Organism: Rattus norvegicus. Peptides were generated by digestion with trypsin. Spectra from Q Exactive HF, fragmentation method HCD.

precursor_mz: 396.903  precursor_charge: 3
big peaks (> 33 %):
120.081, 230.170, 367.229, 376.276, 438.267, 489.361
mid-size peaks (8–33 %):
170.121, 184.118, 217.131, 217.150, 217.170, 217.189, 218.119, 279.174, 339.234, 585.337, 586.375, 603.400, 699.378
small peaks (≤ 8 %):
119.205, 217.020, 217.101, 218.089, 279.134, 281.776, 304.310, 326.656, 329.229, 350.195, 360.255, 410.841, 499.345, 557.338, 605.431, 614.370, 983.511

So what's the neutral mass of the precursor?
Computed: 1187.687 Da. Method: (m/z − 1.00728) × 3.

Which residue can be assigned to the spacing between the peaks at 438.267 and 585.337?
Delta = 147.070; match: phenylalanine (F) (residue mass 147.068).

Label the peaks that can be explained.
376.276 -> y1 +K[+229.1629], 367.229 -> b1 +[+229.1629]-H, 184.118 -> b1(2+), 438.267 -> b2 +A, 585.337 -> b3 +F, 699.378 -> b5 +GG, 350.195 -> b5(2+), 339.234 -> a1, 557.338 -> a3, 120.081 -> imm. F, 230.170 -> intact tag

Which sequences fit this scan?
[+229.1629]-HAFGGNK[+229.1629] (0.95)

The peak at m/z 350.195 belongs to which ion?
m/z 350.195 is identified as b5(2+), representing the first 5 residues (HAFGG), charge 2+.

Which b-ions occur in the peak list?
b1, b2, b3 and b5.

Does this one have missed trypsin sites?
No missed cleavages.